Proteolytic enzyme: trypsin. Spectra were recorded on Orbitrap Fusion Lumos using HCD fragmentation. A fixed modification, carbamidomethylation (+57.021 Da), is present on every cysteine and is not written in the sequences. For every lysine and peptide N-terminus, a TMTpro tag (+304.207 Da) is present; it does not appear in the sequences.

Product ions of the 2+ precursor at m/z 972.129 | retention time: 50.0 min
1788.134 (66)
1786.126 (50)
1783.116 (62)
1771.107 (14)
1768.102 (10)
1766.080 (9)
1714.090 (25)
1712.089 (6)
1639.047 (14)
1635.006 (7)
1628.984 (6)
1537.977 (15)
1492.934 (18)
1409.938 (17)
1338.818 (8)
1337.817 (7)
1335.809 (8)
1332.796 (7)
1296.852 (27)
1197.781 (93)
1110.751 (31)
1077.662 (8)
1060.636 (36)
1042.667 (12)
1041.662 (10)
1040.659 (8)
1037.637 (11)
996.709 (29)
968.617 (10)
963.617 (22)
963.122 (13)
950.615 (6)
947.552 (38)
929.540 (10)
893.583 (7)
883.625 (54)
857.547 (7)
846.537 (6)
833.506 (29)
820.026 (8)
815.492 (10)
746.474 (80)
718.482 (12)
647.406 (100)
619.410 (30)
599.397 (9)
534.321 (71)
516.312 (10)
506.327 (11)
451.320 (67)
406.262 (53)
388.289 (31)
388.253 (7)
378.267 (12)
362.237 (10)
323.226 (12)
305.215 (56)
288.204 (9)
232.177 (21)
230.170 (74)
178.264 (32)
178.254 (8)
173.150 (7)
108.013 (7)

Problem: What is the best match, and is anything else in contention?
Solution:
1. TQLVSNLKK, probability 0.99

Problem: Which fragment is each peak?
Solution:
intact tag 305.215
a1 378.267
b1 406.262
y1 451.320
a2 506.327
b2-H2O 516.312
b2 534.321
y5++ 599.397
a3 619.410
b3 647.406
a4 718.482
b4 746.474
b5-H2O 815.492
b5 833.506
y2 883.625
b6-H2O 929.540
b6 947.552
prec-H2O++ 963.122
prec-NH3++ 963.617
y3 996.709
b7 1060.636
y4 1110.751
y5 1197.781
y6 1296.852
y7 1409.938
b8 1492.934

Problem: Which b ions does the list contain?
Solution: b1, b2, b3, b4, b5, b6, b7 and b8.

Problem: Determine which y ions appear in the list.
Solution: y1, y2, y3, y4, y5, y6 and y7.

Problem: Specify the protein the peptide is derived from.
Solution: Aspartate aminotransferase, mitochondrial (Got2, P05202), residues 356 to 364.

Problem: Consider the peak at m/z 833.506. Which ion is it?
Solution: Assignment for m/z 833.506: b5, i.e. the first 5 residues (TQLVS), charge 1+.